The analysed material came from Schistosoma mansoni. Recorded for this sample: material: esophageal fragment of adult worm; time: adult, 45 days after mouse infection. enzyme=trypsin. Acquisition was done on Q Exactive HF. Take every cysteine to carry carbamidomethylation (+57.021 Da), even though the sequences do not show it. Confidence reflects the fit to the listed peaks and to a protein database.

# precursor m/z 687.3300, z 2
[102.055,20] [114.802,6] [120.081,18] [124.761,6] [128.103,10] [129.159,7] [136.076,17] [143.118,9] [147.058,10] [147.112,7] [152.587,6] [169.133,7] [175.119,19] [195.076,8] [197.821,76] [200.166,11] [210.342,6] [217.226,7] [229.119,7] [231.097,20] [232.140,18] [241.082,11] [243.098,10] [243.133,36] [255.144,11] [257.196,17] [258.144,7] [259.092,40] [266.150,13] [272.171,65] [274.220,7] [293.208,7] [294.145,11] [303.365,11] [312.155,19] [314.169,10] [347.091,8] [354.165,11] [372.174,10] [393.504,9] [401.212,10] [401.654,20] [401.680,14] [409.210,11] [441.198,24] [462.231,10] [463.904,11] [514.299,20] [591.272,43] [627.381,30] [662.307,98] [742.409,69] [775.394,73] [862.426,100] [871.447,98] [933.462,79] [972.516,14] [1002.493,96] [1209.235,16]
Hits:
#1 EEIMEDIIEPR	99%
Modified residues: none
Precursor error: -6.5 ppm
Precursor neutral mass: 1372.645 Da
Stretches of unproven order: none
Annotation: 102.055 -> a1+, 175.119 -> y1+, 231.097 -> a2+, 241.082 -> b2-H2O+, 255.144 -> y2-NH3+, 259.092 -> b2+, 272.171 -> y2+, 354.165 -> b3-H2O+, 372.174 -> b3+, 401.212 -> y3+, 514.299 -> y4+, 627.381 -> y5+, 742.409 -> y6+, 871.447 -> y7+, 1002.493 -> y8+